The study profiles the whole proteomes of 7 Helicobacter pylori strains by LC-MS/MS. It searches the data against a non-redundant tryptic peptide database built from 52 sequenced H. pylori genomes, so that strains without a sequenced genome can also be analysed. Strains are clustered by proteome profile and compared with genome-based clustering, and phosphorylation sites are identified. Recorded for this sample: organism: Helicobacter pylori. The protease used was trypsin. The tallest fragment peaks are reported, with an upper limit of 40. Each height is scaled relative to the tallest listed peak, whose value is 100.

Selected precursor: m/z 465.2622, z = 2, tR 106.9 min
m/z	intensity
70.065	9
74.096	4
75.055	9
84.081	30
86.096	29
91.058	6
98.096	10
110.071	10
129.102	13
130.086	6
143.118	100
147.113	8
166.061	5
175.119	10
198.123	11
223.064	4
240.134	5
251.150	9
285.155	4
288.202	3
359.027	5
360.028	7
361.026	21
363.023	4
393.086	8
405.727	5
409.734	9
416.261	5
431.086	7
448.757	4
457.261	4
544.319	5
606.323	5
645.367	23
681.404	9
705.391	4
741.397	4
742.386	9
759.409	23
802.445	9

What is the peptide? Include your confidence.
- [+57.0215]-INTQQIR (prob. 85%)

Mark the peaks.
m/z 175.12: y1
m/z 288.20: y2
m/z 416.26: y3
m/z 544.32: y4
m/z 645.37: y5
m/z 759.41: y6
m/z 285.16: b2
m/z 741.40: y6-H2O
m/z 742.39: y6-NH3
m/z 143.12: a1
m/z 86.10: imm. L/I

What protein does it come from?
Cag pathogenicity island protein (cagA, Q8KZI5, Helicobacter pylori), residues 138 to 144.

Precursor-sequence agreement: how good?
Calculation gives m/z 465.2618, hence an error of +0.9 ppm.